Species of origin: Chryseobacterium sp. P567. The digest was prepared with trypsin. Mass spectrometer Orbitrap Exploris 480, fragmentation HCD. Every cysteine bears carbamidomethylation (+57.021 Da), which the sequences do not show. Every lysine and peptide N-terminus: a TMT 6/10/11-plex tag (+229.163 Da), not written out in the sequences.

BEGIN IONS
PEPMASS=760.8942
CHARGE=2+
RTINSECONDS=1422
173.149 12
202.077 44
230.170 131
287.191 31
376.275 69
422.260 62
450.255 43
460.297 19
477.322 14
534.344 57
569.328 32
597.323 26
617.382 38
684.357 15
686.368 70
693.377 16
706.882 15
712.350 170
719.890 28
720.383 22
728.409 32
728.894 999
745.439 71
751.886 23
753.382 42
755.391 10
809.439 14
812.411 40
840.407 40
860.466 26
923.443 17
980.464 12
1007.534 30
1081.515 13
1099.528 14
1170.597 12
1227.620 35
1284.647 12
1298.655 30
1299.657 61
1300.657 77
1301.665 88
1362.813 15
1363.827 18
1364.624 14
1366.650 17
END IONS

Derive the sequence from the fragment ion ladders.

Precursor m/z = 760.8942, charge = 2+, neutral mass = 1519.774 Da.

y series, C-terminal end first, starting from the mass of water plus a proton (19.018):
y1 376.275: +357.257 = K(+229.16)
y2 477.322: +101.047 = T
y3 534.344: +57.022 = G
y5 809.439: +275.095 = tentatively M(+15.99) + Q, order unknown
Spacing between the final y ion and MH+: 711.34 = an unassigned stretch

b ladder (N-terminus first), start = proton (1.007):
b1 287.191: +286.184 = G with the terminal +229.16
b2 450.255: +163.064 = Y
b3 597.323: +147.068 = F
b4 712.350: +115.027 = D
b5 840.407: +128.057 = Q

b 840.407 plus y 534.344 differs from the neutral mass plus two protons by 147.04 = M(+15.99)

With a calculated mass of 1519.775 Da, GYFDQM[+15.9949]GTK is the matched peptide.

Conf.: confident, 99%
Fragment ions:
230.17: whole tag
287.19: b1
376.28: y1
422.26: a2
450.26: b2
460.30: y2-NH3
477.32: y2
534.34: y3
569.33: a3
597.32: b3
617.38: y4-CH4SO
684.36: a4
712.35: b4
728.89: parent-CH4SO^2+
745.44: y5-CH4SO
751.89: parent-H2O^2+
809.44: y5
812.41: a5
840.41: b5
860.47: y6-CH4SO
923.44: b6-CH4SO
980.46: b7-CH4SO
1007.53: y7-CH4SO
1081.52: b8-CH4SO
1170.60: y8-CH4SO